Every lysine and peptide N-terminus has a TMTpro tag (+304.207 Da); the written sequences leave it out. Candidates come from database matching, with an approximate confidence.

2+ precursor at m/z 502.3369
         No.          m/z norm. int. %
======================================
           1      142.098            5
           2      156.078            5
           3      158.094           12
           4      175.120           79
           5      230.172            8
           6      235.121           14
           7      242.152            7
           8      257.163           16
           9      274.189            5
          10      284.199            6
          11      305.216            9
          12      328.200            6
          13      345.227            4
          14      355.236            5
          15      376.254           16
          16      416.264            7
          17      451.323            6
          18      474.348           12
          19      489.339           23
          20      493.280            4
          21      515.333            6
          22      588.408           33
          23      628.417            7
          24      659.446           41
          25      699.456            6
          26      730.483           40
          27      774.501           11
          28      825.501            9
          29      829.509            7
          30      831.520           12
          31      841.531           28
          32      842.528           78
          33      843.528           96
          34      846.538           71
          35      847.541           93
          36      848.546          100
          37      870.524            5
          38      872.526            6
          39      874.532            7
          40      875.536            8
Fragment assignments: 175.12 [y1]; 659.45 [b4]; 730.48 [b5]; 588.41 [b3]; 489.34 [b2]; 376.25 [b1]; 257.16 [y2-NH3]; 158.09 [y1-NH3]; 305.22 [tag ion]; 416.26 [y4]; 628.42 [y6]; 242.15 [internal-VAA]; 328.20 [y3-NH3]; 515.33 [y5]; 284.20 [internal-LVA]; 274.19 [y2]; 355.24 [internal-LVAA]; 345.23 [y3]
Interpretation: ALVAAVR (confidence 0.99)
Modified residues: only the fixed ones
Chemical formula: C39[13C]7H83N11[15N]2O11
Protein: Mevalonate kinase (Mvk, Q9R008)
Position in protein: 245-251
Organism: Mus musculus

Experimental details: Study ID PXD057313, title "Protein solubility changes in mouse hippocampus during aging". Sample organism: Mus musculus. Conditions of this sample: run type: fraction series; material: hippocampus; fraction: 6. Proteins were subjected to digestion with trypsin. Acquisition details: instrument Orbitrap Exploris 480, fragmentation HCD.